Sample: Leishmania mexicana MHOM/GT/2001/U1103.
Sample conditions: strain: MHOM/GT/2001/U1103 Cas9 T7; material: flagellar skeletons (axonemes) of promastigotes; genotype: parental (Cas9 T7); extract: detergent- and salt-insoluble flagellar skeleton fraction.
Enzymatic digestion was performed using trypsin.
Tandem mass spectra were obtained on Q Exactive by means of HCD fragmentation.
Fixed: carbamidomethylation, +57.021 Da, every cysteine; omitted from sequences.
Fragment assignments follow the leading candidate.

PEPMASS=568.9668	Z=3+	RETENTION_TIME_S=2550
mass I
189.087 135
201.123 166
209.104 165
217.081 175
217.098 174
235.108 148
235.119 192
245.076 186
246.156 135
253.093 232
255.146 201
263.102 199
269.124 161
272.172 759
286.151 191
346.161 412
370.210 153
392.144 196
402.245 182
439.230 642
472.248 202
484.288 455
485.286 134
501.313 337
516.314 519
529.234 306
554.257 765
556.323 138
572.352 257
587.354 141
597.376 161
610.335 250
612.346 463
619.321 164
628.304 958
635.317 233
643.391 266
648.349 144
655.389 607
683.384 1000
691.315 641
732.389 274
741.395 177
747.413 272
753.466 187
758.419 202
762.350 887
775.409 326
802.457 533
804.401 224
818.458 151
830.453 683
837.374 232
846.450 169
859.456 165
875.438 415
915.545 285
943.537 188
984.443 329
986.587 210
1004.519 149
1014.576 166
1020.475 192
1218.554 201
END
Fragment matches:
* 439.23 = y_3
* 554.26 = y_4
* 691.32 = y_5
* 346.16 = y_5^2
* 762.35 = y_6
* 875.44 = y_7
* 286.15 = b_2
* 484.29 = b_4
* 612.35 = b_5
* 683.38 = b_6
* 830.45 = b_7
* 943.54 = b_8
* 1014.58 = b_9
* 269.12 = b_2-17
* 655.39 = a_6
* 802.46 = a_7
* 915.55 = a_8
ID: ERVVQAFLAHDTYR, probability 99%
PTMs: none | Theoretical neutral mass: 1703.8744 Da | Share of listed intensity explained: 43% | Bonds covered: 9 of 13 | Protein match: EF-hand domain-containing protein (LMXM_22_0170, E9AVK1) | Protein positions: 568-581 | Species: Leishmania mexicana | Neutral mass: 1703.879 Da